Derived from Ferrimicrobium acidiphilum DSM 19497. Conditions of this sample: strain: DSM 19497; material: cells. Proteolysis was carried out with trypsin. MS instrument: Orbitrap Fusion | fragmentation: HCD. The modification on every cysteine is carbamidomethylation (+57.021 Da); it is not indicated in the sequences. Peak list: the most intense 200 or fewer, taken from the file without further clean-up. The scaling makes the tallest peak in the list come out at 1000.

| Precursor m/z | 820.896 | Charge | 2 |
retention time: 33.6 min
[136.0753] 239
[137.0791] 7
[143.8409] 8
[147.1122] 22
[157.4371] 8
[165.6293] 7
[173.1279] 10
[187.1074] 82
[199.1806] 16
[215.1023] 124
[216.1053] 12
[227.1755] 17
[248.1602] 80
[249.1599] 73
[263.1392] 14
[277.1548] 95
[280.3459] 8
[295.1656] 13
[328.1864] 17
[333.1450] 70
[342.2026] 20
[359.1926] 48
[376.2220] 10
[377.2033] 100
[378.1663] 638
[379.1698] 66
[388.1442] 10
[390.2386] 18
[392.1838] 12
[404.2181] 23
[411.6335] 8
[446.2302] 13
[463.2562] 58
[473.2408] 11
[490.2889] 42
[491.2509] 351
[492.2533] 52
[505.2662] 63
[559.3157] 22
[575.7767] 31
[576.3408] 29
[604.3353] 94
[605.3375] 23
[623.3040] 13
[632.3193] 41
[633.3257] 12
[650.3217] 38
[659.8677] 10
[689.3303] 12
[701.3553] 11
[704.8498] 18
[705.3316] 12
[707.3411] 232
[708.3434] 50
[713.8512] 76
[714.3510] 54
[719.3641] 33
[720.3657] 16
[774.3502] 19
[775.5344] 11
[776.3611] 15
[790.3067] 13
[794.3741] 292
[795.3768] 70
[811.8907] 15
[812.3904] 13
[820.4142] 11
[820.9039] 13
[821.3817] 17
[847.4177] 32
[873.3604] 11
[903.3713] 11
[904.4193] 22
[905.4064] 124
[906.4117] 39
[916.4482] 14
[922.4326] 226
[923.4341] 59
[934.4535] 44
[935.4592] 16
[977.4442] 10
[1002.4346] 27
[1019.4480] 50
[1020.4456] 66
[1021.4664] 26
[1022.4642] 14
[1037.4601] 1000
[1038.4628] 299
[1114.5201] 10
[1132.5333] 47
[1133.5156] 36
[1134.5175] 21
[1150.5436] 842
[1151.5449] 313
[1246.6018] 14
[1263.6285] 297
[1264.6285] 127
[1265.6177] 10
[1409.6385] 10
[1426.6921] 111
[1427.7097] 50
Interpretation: DVYLLDQSGCIETK, very strong, 99%
Modifications: only the fixed ones
Calculated monoisotopic mass: 1639.7763 Da
Matched intensity: 92%
Cleavages seen: 12 of 13
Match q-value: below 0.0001
Protein match: Uncharacterized protein (FEAC_07740, A0A0D8FVP2)
Location: 210-223
Measured neutral mass: 1639.777 Da
Order not fixed by the main ion series: D1-V2
Interpreted peaks:
136.0753 Imm-Y
137.0791 Imm-Y isotope
147.1122 y1
187.1074 a2
199.1806 int LL-CO
215.1023 b2
216.1053 b2 isotope
227.1755 int LL
248.1602 y2
249.1599 int YL-CO
263.1392 int VY
277.1548 int YL
342.2026 int LLD
359.1926 y3-H2O
376.2220 int VYL
377.2033 y3
378.1663 b3
379.1698 b3 isotope
388.1442 int DQSG
390.2386 int YLL
463.2562 a4
473.2408 b4-H2O
490.2889 y4
491.2509 b4
492.2533 b4 isotope
505.2662 int YLLD
575.7767 y10^2
576.3408 a5
604.3353 b5
605.3375 b5 isotope
632.3193 y11^2
650.3217 y5
689.3303 y6-H2O
701.3553 b6-H2O
704.8498 y12-H2O^2
705.3316 y12-NH3^2
707.3411 y6
708.3434 y6 isotope
713.8512 y12^2
714.3510 y12^2 isotope
719.3641 b6
720.3657 b6 isotope
776.3611 y7-H2O
794.3741 y7
795.3768 y7 isotope
811.8907 precursor-H2O^2
812.3904 precursor-H2O^2 isotope
847.4177 b7
904.4193 y8-H2O
905.4064 y8-NH3
906.4117 y8-NH3 isotope
916.4482 b8-H2O
922.4326 y8
923.4341 y8 isotope
934.4535 b8
935.4592 b8 isotope
1019.4480 y9-H2O
1037.4601 y9
1038.4628 y9 isotope
1132.5333 y10-H2O
1150.5436 y10
1151.5449 y10 isotope
1263.6285 y11
1264.6285 y11 isotope
1426.6921 y12